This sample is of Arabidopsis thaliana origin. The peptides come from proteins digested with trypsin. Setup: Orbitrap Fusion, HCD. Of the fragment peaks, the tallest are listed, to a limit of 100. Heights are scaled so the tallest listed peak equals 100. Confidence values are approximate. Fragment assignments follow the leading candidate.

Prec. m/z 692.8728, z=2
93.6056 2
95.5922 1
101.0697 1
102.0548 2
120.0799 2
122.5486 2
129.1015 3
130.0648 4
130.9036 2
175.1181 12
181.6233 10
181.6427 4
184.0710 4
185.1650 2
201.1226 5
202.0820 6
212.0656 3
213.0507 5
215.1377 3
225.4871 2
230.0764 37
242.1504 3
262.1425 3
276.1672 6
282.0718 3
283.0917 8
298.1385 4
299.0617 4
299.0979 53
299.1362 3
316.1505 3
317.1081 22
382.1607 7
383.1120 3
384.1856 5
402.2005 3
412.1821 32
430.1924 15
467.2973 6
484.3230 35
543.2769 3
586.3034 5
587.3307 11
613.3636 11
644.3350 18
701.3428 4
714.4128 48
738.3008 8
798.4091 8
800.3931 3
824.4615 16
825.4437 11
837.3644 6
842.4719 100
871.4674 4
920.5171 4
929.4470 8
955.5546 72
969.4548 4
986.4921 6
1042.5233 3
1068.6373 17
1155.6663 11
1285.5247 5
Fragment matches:
m/z 842.4719: y7
m/z 955.5546: y8
m/z 299.0979: b3-H2O
m/z 714.4128: y6
m/z 230.0764: b2
m/z 484.3230: y4
m/z 412.1821: b4-H2O
m/z 317.1081: b3
m/z 1068.6373: y9
m/z 824.4615: y7-H2O
m/z 430.1924: b4
m/z 175.1181: y1
m/z 613.3636: y5
m/z 825.4437: y7-NH3
m/z 1155.6663: y10
m/z 467.2973: y4-NH3
m/z 202.0820: a2
m/z 213.0507: b2-NH3
m/z 201.1226: int. SL
m/z 298.1385: int. DSL-H2O
m/z 402.2005: a4
m/z 242.1504: int. IQ
m/z 212.0656: b2-H2O
m/z 543.2769: b5
m/z 316.1505: int. DSL
m/z 102.0548: imm(E)
m/z 101.0697: imm(Q)
Candidate sequences:
1) NDSLIQTEPIVR, high, 99%
Theoretical neutral mass: 1383.7358 Da; Precursor mass error: -3.4 ppm; Share of listed intensity explained: 75%; Bond coverage: 8 of 11; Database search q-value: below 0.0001; Precursor neutral mass: 1383.731 Da